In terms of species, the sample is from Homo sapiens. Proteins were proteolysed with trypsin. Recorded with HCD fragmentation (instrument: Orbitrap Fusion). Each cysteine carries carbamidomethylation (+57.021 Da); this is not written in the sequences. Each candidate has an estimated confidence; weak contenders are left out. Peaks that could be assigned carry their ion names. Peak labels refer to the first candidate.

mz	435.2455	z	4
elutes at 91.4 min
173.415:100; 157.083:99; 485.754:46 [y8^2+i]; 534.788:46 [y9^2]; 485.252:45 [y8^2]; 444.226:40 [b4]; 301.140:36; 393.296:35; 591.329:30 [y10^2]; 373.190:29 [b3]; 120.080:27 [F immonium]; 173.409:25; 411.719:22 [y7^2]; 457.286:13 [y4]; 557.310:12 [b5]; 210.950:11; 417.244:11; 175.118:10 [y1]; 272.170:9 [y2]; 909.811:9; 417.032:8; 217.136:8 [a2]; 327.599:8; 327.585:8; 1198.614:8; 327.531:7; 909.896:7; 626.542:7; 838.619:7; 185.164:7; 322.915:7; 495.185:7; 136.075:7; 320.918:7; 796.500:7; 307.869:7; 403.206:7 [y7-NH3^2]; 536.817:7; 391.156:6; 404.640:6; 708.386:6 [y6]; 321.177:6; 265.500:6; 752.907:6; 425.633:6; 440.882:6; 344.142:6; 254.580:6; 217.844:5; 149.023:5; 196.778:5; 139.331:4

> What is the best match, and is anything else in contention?
MIQAILVFNNHGKPR
Chance of being right: 0.99

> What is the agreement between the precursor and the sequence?
Calculated m/z 435.2450 implies an error of +1.2 ppm.